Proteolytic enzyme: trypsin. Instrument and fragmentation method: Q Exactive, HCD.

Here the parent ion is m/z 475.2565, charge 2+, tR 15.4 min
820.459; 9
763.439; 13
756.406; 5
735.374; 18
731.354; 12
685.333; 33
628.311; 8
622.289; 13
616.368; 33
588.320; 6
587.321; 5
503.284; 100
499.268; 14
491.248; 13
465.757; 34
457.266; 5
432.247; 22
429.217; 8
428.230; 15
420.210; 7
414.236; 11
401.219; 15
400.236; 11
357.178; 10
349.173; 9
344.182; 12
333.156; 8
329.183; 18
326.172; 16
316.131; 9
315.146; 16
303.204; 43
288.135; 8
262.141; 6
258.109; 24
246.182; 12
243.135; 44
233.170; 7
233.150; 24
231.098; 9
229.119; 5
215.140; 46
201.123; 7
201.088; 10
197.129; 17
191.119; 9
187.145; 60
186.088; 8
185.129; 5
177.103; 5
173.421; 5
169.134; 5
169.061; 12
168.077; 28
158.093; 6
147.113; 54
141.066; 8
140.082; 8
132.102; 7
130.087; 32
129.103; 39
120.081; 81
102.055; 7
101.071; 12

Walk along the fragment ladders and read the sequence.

In neutral form, the 2+ precursor at m/z 475.2565 has a mass of 948.498 Da.

y series, read from the C-terminus, starting from water plus a proton (19.018):
y1 147.113: +128.095 = K
y2 262.141: +115.028 = D
y3 349.173: +87.032 = S
y4 420.210: +71.037 = A
y5 491.248: +71.038 = A
y6 622.289: +131.041 = M
y7 735.374: +113.085 = L/I
Last y ion to MH+: 214.13 = possibly L/I + T

These steps get as far as [gap 214.13]LMAASDK, leaving the gaps open. Leu and Ile weigh the same, so both are written L.

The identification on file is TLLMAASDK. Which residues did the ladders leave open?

214.13 Da is TL, whose residues add up to 214.132.
Whole peptide: calculated 948.495 Da, measured 948.498.

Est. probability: 99%
Fragment ions:
147.113 y(1)
262.141 y(2)
349.173 y(3)
420.210 y(4)
491.248 y(5)
622.289 y(6)
735.374 y(7)
215.140 b(2)
129.103 y(1)-H2O
130.087 y(1)-NH3
197.129 b(2)-H2O
187.145 a(2)